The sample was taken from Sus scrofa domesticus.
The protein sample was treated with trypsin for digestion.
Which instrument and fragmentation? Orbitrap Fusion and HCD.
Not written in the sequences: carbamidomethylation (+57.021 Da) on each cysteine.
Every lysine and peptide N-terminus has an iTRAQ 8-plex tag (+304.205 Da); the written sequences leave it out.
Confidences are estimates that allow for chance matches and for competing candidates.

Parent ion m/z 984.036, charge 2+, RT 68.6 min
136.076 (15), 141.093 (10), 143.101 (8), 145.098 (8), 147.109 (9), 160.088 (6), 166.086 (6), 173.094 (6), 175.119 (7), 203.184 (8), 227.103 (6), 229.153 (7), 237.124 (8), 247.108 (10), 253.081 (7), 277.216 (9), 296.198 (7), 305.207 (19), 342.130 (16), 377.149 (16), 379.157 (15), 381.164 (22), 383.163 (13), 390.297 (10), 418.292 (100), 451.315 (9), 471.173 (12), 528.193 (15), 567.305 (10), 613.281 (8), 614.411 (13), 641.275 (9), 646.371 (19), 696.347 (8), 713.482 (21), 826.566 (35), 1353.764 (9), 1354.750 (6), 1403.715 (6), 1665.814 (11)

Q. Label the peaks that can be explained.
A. 166.086: y_1 +F; 237.124: y_2 +A; 418.292: b_1 +I; 614.411: b_3 +PV; 713.482: b_4 +V; 826.566: b_5 +L; 1353.764: b_10; 390.297: a_1; 227.103: internal-PE; 296.198: internal-PVV; 342.130: internal-PED; 471.173: internal-PEDE; 528.193: internal-PEDEG; 641.275: internal-PEDEGI; 136.076: imm Y

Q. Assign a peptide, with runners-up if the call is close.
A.
#1 IPVVLPEDEGIYTAF, probability 0.99

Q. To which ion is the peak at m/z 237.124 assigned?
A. mz=237.124; ion=y_2; description=the last 2 residues (AF), charge 1+

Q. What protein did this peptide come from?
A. Titin (A0A8D0P1X1), residues 1306 to 1320; number of other genes with the same peptide: 31.

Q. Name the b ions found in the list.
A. b1, b3, b4, b5 and b10.

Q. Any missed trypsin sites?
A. Zero.